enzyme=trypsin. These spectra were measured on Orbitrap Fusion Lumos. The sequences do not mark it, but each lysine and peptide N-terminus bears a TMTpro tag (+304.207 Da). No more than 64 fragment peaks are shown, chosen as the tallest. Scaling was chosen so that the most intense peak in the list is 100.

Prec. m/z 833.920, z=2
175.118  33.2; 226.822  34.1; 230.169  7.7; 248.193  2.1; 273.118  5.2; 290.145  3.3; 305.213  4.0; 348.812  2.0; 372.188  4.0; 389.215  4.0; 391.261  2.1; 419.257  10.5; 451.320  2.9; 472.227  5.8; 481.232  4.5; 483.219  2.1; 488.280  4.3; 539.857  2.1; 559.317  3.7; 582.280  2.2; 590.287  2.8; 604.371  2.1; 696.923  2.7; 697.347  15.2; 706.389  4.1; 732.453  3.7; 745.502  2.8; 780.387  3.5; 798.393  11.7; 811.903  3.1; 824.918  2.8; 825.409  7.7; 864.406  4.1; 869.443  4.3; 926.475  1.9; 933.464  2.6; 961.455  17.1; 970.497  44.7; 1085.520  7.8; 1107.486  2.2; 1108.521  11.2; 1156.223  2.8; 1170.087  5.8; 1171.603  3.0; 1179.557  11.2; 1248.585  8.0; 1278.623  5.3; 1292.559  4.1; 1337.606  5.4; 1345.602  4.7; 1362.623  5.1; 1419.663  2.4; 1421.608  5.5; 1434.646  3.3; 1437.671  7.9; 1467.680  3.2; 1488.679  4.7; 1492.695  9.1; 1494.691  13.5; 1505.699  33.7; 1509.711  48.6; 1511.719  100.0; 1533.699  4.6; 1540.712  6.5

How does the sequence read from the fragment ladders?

Neutral mass 1665.825 Da (precursor m/z 833.920, 2+).

y ions, from the C-terminus, starting at water plus a proton (19.018):
y1 175.118: +156.100 = R
y2 290.145: +115.027 = D
y3 389.215: +99.070 = V
y4 488.280: +99.065 = V
y5 559.317: +71.037 = A
y6 706.389: +147.072 = F
y7 869.443: +163.054 = Y
y8 970.497: +101.054 = T
y9 1085.520: +115.023 = D
y10 1248.585: +163.065 = Y
From the last y ion up to MH+: 418.25 = N with the terminal +304.21

b series, read from the N-terminus, beginning at a proton (1.007):
b1 419.257: +418.250 = N with the terminal +304.21
b3 697.347: +278.090 = possibly D + Y, or F + M, or M + M(+15.99)
b4 798.393: +101.046 = T
b5 961.455: +163.062 = Y
b6 1108.521: +147.066 = F
b7 1179.557: +71.036 = A
b8 1278.623: +99.066 = V
Mass difference, last b ion to MH+ minus H2O: 370.20 = residues left unassigned

So the match is NYDTYFAVVDR, and its mass works out to 1665.832 Da.

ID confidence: very strong, 99%
Labelled peaks: 175.118 is y1 +R; 290.145 is y2 +D; 389.215 is y3 +V; 488.280 is y4 +V; 559.317 is y5 +A; 706.389 is y6 +F; 869.443 is y7 +Y; 970.497 is y8 +T; 1085.520 is y9 +D; 1248.585 is y10 +Y; 419.257 is b1 +N; 697.347 is b3 +YD; 798.393 is b4 +T; 961.455 is b5 +Y; 1108.521 is b6 +F; 1179.557 is b7 +A; 1278.623 is b8 +V; 273.118 is y2-NH3; 372.188 is y3-NH3; 780.387 is b4-H2O; 391.261 is a1; 933.464 is a5; 824.918 is parent-H2O²⁺; 825.409 is parent-NH3²⁺; 483.219 is int(TYFA); 305.213 is intact tag